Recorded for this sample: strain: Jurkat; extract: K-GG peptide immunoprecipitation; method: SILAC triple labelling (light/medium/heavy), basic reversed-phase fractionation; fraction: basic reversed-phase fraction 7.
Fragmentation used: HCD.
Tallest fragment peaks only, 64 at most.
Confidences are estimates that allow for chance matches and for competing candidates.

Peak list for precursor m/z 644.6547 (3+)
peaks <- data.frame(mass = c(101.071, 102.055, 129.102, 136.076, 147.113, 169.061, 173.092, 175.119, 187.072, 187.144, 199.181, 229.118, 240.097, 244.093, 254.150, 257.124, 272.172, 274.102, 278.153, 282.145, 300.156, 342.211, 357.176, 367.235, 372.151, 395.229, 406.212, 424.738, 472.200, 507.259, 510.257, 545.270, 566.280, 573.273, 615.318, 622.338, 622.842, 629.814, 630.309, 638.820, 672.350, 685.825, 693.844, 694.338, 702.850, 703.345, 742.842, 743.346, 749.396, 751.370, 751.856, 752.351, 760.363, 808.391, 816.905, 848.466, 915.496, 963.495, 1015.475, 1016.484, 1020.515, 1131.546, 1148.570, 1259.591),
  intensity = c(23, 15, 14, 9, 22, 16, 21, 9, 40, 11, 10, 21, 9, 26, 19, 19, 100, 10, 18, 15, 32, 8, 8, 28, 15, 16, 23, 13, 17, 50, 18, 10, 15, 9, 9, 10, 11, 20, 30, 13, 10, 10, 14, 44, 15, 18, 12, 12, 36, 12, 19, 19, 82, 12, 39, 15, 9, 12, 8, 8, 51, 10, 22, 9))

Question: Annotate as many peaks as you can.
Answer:
ion	m/z
Imm-Q	101.071
a1	102.055
b2-H2O	169.061
b2	187.072
LD internal	229.118
DQ internal	244.093
QQ internal	257.124
b3-H2O	282.145
b3	300.156
LDQ internal	357.176
DQQ internal	372.151
b4-H2O	395.229
y8^2	424.738
b5-H2O	510.257
y11-NH3^2	566.280
y12-H2O^2	629.814
y12-NH3^2	630.309
y12^2	638.820
y13-H2O^2	693.844
y13-NH3^2	694.338
y13^2	702.850
y7	749.396
y14-NH3^2	751.856
y14-NH3^2 M+1	752.351
y14^2	760.363
y15-NH3^2	808.391
y15^2	816.905
y8	848.466
y9	963.495
y10	1020.515
y11-NH3	1131.546
y11	1148.570

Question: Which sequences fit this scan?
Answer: EGLLDQQQGDVKTGAMKN (99%)